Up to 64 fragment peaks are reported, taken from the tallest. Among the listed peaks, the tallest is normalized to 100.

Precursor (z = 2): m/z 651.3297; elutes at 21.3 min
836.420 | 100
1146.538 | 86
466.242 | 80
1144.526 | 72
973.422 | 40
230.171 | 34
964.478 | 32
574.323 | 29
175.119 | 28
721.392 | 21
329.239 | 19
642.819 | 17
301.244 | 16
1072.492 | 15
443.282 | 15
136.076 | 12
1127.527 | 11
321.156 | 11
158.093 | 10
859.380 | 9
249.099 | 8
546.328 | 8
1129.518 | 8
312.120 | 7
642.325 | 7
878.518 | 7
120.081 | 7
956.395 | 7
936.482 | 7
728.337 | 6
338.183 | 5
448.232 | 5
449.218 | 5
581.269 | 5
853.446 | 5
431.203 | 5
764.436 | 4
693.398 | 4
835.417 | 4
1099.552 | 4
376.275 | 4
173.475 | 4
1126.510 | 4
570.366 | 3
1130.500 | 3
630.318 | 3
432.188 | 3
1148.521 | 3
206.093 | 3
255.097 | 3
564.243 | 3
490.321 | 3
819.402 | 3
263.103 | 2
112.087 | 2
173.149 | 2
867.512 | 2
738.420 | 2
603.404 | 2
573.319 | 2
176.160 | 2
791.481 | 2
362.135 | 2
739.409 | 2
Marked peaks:
112.087,imm(R-NH3)
120.081,imm(F)
136.076,imm(Y)
158.093,y1-NH3
175.119,y1
230.171,cleaved tag
263.103,internal-FD
301.244,a1
321.156,y2-NH3
329.239,b1
338.183,y2
443.282,b2
448.232,y3-H2O
449.218,y3-NH3
466.242,y3
546.328,a3
564.243,y4-NH3
574.323,b3
581.269,y4
642.325,prec-H2O++
642.819,prec-NH3++
693.398,a4
721.392,b4
728.337,y5
836.420,b5
859.380,y6
936.482,a6
956.395,y7-NH3
964.478,b6
973.422,y7
Peptide: (+229.16)-VNMFDQYR [0.99]
Chemical formula: C55[13C]4H89N14[15N]O16S; Calculated mass: 1300.6437 Da; Precursor error: +0.9 ppm; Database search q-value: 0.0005; Source protein: Uncharacterized protein (CHLRE_13g577352v5, A0A2K3D081); Residues: 536-543; Taxon: Chlamydomonas reinhardtii; Residues whose order the peaks leave open: none

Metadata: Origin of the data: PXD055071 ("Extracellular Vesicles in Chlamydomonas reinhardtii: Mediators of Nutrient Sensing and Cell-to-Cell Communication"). The biological material was derived from Chlamydomonas reinhardtii. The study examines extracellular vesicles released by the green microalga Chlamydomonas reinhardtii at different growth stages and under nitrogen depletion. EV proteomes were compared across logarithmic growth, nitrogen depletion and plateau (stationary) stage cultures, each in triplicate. Recorded for this sample: material: extracellular vesicles from culture medium. The digesting enzyme was trypsin. Instrument: Orbitrap Fusion (fragmentation by HCD).